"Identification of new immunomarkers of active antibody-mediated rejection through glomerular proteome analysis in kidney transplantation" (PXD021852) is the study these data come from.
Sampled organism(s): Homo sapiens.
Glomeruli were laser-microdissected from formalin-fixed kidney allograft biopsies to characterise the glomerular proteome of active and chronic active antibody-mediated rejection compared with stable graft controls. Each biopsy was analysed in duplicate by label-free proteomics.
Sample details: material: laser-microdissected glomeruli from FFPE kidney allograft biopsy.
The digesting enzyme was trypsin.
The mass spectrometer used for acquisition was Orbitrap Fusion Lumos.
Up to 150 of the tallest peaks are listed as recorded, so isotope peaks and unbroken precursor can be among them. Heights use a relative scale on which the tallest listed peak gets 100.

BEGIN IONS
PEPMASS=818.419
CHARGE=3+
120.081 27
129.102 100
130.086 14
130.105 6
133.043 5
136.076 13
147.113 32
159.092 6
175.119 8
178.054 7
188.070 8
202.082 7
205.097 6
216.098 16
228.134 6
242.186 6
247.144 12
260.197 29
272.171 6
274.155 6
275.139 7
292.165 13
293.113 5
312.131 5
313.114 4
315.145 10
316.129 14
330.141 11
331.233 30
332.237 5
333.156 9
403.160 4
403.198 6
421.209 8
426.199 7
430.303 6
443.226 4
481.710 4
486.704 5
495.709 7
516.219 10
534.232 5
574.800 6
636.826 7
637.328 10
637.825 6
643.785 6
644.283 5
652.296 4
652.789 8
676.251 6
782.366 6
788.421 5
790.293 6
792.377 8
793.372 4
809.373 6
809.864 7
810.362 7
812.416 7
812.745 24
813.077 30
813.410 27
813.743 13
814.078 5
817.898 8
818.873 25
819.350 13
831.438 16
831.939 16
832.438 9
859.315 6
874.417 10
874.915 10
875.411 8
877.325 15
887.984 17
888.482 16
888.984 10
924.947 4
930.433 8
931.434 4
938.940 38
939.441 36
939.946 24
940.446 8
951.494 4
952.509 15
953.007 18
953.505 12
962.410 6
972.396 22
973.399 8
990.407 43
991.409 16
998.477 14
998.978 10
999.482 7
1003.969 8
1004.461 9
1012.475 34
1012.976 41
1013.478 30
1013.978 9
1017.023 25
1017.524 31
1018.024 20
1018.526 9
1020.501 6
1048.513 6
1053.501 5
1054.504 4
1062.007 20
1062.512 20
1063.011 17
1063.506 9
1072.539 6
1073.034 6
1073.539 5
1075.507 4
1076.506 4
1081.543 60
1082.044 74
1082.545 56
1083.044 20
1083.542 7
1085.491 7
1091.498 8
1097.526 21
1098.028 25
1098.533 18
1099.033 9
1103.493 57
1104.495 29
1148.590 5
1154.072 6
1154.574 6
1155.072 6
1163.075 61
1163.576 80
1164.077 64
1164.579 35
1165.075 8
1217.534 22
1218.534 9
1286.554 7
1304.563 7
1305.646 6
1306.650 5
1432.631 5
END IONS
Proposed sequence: KYEEELSLRPC(cam)VENEFVALK
Estimated confidence: firm
Elemental formula: C109H173N27O35S | Calculated monoisotopic mass: 2452.2308 Da | Matched intensity: 70% | Bond coverage: 13 of 19 | Protein match: Keratin, type II cuticular Hb2 (KRT82, Q9NSB4) | Protein positions: 207-226 | Species: Homo sapiens | Residues whose order the peaks leave open: S7-R9, P10-N14
Interpreted peaks: 120.081 (imm F), 129.102 (y1-H2O), 130.086 (y1-NH3), 130.105 (y1-H2O+i), 133.043 (imm C(cam)), 136.076 (imm Y), 147.113 (y1), 242.186 (y2-H2O), 247.144 (internal-FV), 260.197 (y2), 274.155 (b2-H2O), 275.139 (b2-NH3), 292.165 (b2), 293.113 (internal-YE), 331.233 (y3), 332.237 (y3+i), 403.198 (b3-H2O), 421.209 (b3), 430.303 (y4), 574.800 (b9^2), 792.377 (b6), 812.416 (prec-H2O^3), 812.745 (prec-NH3^3), 813.077 (prec-NH3^3+i), 813.410 (prec-NH3^3+2i), 813.743 (prec-NH3^3+3i), 831.438 (y14^2), 831.939 (y14^2+i), 832.438 (y14^2+2i), 874.417 (b14^2), 874.915 (b14^2+i), 875.411 (b14^2+2i), 887.984 (y15^2), 888.482 (y15^2+i), 888.984 (y15^2+2i), 930.433 (b15-NH3^2), 938.940 (b15^2), 939.441 (b15^2+i), 939.946 (b15^2+2i), 940.446 (b15^2+3i), 952.509 (y16^2), 953.007 (y16^2+i), 953.505 (y16^2+2i), 1003.969 (b16-NH3^2), 1012.475 (b16^2), 1012.976 (b16^2+i), 1013.478 (b16^2+2i), 1013.978 (b16^2+3i), 1017.023 (y17^2), 1017.524 (y17^2+i), 1018.024 (y17^2+2i), 1018.526 (y17^2+3i), 1053.501 (b17-NH3^2), 1062.007 (b17^2), 1062.512 (b17^2+i), 1063.011 (b17^2+2i), 1063.506 (b17^2+3i), 1072.539 (y18-H2O^2), 1073.034 (y18-H2O^2+i), 1073.539 (y18-H2O^2+2i), 1081.543 (y18^2), 1082.044 (y18^2+i), 1082.545 (y18^2+2i), 1083.044 (y18^2+3i), 1097.526 (b18^2), 1098.028 (b18^2+i), 1098.533 (b18^2+2i), 1099.033 (b18^2+3i), 1148.590 (b9), 1154.072 (b19^2), 1154.574 (b19^2+i), 1155.072 (b19^2+2i), 1163.075 (y19^2), 1163.576 (y19^2+i), 1164.077 (y19^2+2i), 1164.579 (y19^2+3i), 1305.646 (y11), 1306.650 (y11+i)